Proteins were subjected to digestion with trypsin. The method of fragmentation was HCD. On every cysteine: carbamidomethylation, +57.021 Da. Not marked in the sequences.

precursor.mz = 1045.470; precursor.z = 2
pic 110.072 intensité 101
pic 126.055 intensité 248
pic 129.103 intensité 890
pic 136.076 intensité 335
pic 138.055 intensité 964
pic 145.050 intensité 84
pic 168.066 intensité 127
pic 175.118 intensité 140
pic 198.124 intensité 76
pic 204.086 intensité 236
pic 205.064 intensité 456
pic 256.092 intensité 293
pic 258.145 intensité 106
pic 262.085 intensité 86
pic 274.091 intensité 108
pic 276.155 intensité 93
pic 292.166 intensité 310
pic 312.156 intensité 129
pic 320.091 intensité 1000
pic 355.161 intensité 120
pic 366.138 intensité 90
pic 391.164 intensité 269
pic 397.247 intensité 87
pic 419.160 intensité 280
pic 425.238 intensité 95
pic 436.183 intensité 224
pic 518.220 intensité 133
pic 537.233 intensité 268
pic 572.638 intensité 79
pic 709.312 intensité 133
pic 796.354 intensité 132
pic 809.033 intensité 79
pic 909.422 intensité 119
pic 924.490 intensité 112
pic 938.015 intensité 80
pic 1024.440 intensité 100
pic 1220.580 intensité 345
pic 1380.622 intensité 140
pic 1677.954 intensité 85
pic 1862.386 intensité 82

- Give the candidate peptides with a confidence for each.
  M[Oxidation]GDVYKCPVDLSTATCEK
Reliability: high, 99%

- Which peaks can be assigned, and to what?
  129.103 → y1-H2O
136.076 → imm(Y)
205.064 → b2
256.092 → b3-CH4SO
258.145 → y2-H2O
262.085 → TC internal
276.155 → y2
292.166 → YK internal
312.156 → PVD internal
320.091 → b3
355.161 → b4-CH4SO
391.164 → a4
419.160 → b4
425.238 → PVDL internal
436.183 → y3
537.233 → y4
709.312 → y6
796.354 → y7
909.422 → y8
1220.580 → y11
1380.622 → y12

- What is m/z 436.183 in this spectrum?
  At m/z 436.183: y3, corresponding to the last 3 residues (CEK), charge 1+.

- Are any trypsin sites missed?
  Count: 1. Location: after K6.

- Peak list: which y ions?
  y2, y3, y4, y6, y7, y8, y11 and y12.